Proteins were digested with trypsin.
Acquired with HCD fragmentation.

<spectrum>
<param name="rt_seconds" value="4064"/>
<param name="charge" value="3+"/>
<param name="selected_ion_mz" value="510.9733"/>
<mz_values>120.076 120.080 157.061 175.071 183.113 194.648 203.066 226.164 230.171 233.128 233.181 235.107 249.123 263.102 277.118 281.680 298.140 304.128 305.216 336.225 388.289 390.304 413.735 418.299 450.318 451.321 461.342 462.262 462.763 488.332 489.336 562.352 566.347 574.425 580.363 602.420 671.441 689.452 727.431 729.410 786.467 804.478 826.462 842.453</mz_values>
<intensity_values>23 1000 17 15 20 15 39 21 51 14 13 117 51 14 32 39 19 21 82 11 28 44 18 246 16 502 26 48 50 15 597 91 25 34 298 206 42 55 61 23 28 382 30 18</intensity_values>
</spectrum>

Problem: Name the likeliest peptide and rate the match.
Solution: [+304.2071]-LALSDFEK[+304.2071] (0.99)

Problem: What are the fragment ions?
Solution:
imm(F)	120.080
int(SD-CO)	175.071
int(SD)	203.066
y1++	226.164
int(DF-CO)	235.107
int(FE-CO)	249.123
int(DF)	263.102
int(FE)	277.118
y2-H2O++	281.680
cleaved tag	305.216
a1	390.304
b1	418.299
y1	451.321
a2	461.342
b2	489.336
y2-H2O	562.352
a3	574.425
y2	580.363
b3	602.420
b4-H2O	671.441
b4	689.452
y3	727.431
b5-H2O	786.467
b5	804.478
y4	842.453

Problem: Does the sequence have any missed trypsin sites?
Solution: The peptide contains none.

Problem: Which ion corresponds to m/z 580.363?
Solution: m/z 580.363 is identified as y2, representing the last 2 residues (EK), charge 1+.

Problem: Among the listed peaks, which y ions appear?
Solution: y1, y2, y3 and y4.